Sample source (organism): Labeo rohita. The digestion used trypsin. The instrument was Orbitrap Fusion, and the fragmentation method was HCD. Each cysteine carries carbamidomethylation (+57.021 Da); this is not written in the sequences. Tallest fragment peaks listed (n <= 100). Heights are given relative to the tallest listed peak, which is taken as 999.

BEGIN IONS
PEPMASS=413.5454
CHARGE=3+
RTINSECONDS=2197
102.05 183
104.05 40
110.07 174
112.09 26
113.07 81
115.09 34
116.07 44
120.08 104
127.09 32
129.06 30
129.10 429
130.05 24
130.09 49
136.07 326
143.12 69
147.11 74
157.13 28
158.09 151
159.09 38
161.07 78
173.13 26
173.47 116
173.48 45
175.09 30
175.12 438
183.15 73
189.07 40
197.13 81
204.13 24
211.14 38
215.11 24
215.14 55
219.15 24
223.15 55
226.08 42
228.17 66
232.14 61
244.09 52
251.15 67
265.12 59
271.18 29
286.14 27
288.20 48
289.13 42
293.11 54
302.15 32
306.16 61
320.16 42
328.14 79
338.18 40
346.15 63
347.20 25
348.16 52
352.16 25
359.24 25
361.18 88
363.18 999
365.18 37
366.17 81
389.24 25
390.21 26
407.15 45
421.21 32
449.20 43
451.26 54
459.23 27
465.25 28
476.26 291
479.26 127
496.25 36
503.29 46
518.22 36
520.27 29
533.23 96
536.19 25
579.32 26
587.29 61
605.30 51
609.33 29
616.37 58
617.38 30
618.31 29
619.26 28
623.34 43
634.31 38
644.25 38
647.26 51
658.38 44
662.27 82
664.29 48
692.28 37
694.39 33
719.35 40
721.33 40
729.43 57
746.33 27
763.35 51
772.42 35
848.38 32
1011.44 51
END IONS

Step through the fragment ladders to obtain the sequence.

Neutral mass 1237.614 Da (precursor m/z 413.5454, 3+).

Series: y; read from: C-terminus; start: water plus a proton (19.018):
y1 175.12: +156.10 = R
y2 306.16: +131.04 = M
y3 363.18: +57.02 = G
y4 476.26: +113.08 = L/I
y5 605.30: +129.04 = E
y6 719.35: +114.05 = N
y7 848.38: +129.03 = E
y8 1011.44: +163.06 = Y
Delta mass, final y ion to intact peptide (MH+): 227.18 = perhaps K + V (order unknown)

b series, read from the N-terminus, beginning at a proton (1.007):
b2 228.17: +227.16 = perhaps K + V (order unknown)
b4 520.27: +292.10 = perhaps E + Y (order unknown)
b5 634.31: +114.04 = N
b6 763.35: +129.04 = E

What the steps support is [gap 227.16]YENELGMR; they leave the rest open. L = Leu or Ile.

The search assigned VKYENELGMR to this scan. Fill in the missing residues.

VK accounts for the 227.16 gap (calc. 227.163).
Its calculated mass is 1237.613 Da, and the precursor gives 1237.614.

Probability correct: 0.98
Ions assigned: 102.05: immonium E; 104.05: immonium M; 112.09: immonium R-NH3; 136.07: immonium Y; 158.09: y1-NH3; 175.12: y1; 211.14: b2-NH3; 228.17: b2; 289.13: y2-NH3; 306.16: y2; 346.15: y3-NH3; 363.18: y3; 407.15: int(YEN); 421.21: int(KYE); 459.23: y4-NH3; 476.26: y4; 520.27: b4; 536.19: int(YENE); 587.29: y5-H2O; 605.30: y5; 634.31: b5; 719.35: y6; 746.33: b6-NH3; 763.35: b6; 848.38: y7; 1011.44: y8